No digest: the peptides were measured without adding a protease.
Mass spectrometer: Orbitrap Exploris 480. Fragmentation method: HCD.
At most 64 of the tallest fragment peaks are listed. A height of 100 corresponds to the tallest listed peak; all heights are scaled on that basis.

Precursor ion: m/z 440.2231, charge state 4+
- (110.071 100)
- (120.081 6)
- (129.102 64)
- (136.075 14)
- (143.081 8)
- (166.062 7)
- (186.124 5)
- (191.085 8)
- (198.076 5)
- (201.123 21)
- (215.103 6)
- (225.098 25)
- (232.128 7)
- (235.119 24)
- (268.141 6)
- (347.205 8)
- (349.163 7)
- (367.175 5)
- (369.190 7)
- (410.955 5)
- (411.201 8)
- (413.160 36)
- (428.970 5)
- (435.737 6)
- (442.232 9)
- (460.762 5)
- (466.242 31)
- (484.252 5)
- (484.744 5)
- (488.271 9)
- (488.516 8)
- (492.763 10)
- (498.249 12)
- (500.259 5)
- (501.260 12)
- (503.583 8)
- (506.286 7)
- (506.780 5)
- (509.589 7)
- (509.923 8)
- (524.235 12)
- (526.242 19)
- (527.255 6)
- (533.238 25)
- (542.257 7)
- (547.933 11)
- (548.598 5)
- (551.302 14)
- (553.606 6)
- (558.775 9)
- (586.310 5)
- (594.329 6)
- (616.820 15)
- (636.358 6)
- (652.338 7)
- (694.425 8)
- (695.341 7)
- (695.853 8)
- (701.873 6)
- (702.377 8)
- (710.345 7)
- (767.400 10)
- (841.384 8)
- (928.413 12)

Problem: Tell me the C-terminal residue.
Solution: Valine (V)

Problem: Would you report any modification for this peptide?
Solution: None to report.

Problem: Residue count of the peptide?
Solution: Residue count: 15.

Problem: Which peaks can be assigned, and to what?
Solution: 110.071 immonium H; 413.160 b4; 466.242 y4; 533.238 b9(2+); 225.098 b2; 235.119 int(PH); 526.242 b5; 616.820 y10(2+); 551.302 y9(2+); 524.235 b9-H2O(2+); 498.249 a5; 767.400 y13(2+); 347.205 y6(2+); 702.377 y12(2+) iso1; 509.923 b13(3+) iso1; 695.341 b12(2+); 509.589 b13(3+); 232.128 y2; 369.190 y3; 349.163 int(PHN); 215.103 y2-NH3; 594.329 y5; 701.873 y12(2+); 198.076 b4-H2O(2+)

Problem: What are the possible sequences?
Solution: HSMGIMHRDVKPHNV
Match probability: 99%

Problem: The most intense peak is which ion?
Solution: m/z 110.071, ion immonium H, the immonium ion of histidine.

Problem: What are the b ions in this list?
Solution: b2, b4, b5, b9, b12 and b13.

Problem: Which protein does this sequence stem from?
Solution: Casein kinase II subunit alpha (CSNK2A1, P68400, Homo sapiens), residues 148 to 162; it is shared, with other genes numbering 1.